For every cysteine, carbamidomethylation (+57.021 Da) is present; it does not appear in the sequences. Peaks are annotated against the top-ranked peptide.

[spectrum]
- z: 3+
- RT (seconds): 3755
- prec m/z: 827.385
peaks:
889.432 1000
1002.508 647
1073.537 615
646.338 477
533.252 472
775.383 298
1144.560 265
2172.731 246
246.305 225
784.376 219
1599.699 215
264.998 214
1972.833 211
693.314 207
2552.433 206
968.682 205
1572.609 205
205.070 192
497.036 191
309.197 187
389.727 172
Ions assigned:
  533.252 y5
  646.338 y6
  775.383 y7
  889.432 y8
  1002.508 y9
  1073.537 y10
Hits:
* SKNTTDTANSDSNAALNELGEEAK (90%)
Chemical formula: C98H162N30O45
Share of listed intensity explained: 53%
Backbone bonds with an ion: 6 of 23
Organism: Bacillus atrophaeus
Measured neutral mass: 2479.133 Da
Order taken from the database: S1-A14, G20-K24

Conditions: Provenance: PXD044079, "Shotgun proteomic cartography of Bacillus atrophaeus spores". Sample from Bacillus atrophaeus ATCC 9372. Conditions of this sample: strain: ATCC 9372; material: spores; extract: SDS-PAGE single band, trypsin digest. The protein sample was treated with trypsin for digestion. Spectra from Q Exactive HF.